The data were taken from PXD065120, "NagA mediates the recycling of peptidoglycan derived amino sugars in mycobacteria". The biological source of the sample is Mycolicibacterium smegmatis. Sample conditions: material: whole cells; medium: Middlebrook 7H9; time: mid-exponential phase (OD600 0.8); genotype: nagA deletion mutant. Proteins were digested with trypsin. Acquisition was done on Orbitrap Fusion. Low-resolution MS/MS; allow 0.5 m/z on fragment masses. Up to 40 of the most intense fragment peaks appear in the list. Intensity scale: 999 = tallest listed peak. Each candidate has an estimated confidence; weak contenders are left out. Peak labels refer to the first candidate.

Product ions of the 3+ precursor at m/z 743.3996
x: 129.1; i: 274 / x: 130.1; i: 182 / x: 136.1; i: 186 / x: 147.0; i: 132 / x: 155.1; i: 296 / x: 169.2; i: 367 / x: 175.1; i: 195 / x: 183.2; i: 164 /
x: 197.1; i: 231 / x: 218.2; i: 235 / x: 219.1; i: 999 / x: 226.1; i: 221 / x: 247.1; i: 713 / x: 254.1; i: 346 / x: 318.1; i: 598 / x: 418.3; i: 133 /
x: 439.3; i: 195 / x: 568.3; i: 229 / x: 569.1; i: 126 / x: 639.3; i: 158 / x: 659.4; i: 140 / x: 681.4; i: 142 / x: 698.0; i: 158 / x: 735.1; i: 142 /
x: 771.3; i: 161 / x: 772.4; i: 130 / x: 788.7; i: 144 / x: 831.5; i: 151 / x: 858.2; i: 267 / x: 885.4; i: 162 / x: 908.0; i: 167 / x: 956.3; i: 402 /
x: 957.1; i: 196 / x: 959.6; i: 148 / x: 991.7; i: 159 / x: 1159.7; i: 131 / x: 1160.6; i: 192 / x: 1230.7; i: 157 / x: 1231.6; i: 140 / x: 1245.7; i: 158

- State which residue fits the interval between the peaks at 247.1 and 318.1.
  Delta = 71.0; match: alanine (A) (residue mass 71.0).

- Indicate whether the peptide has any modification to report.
  Yes. On the peptide: oxidation on M1.

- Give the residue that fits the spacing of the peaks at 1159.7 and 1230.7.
  A gap of 71.0 fits alanine (A), residue mass 71.0.

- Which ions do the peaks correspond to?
  147.0 (y1), 218.2 (y2), 418.3 (y4), 659.4 (y6), 831.5 (y8), 959.6 (y9), 1159.7 (y11), 1230.7 (y12), 858.2 (y16^2), 956.3 (y18^2), 991.7 (y19^2), 247.1 (b2), 318.1 (b3), 885.4 (b8), 129.1 (y1-H2O), 219.1 (a2), 1231.6 (y12 13C)

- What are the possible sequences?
  M(ox)VAPVLEEIAAEKGDQLTVAK [almost certain]

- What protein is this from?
  Thioredoxin (trxA, I7GGS5), residues 40 to 60.

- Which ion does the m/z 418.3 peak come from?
  That peak, m/z 418.3, is y4: the last 4 residues (TVAK), charge 1+.

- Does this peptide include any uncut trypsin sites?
  No cut occurred after K13, so the count is 1.

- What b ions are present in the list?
  b2, b3 and b8.